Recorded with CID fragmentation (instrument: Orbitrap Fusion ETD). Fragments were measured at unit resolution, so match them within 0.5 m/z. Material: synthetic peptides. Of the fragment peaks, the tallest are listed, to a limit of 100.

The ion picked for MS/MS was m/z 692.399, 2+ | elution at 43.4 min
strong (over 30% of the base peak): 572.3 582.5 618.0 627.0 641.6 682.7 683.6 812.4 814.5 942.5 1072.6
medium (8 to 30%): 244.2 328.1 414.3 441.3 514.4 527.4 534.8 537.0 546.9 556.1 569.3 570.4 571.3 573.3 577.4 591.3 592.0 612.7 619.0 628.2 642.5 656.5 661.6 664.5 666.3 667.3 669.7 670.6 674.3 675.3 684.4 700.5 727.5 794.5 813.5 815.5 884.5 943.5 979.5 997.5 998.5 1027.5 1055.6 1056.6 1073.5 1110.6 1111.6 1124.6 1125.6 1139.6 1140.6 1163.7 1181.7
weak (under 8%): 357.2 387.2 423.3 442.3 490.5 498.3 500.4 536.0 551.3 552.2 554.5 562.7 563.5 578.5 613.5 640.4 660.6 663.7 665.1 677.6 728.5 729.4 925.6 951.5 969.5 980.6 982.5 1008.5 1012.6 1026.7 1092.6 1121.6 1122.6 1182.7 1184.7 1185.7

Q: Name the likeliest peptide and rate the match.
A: EEIKALQGQLAAL
Confidence: confident
Other possibilities: none close

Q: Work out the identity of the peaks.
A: y4 at 387.2, y6 at 572.3, y7 at 700.5, y8 at 813.5, y9 at 884.5, y10 at 1012.6, y11(2+) at 563.5, b4 at 500.4, b5 at 571.3, b7 at 812.4, b9 at 997.5, b10 at 1110.6, b11 at 1181.7, b12(2+) at 627.0, y5-NH3 at 498.3, b6-H2O at 666.3, b7-H2O at 794.5, b9-H2O at 979.5, b10-H2O at 1092.6, b11-H2O at 1163.7, a9 at 969.5, parent-H2O(2+) at 683.6, y6 isotope at 573.3, b9 isotope at 998.5, b10 isotope at 1111.6, b11 isotope at 1182.7

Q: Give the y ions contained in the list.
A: y4, y6, y7, y8, y9, y10 and y11.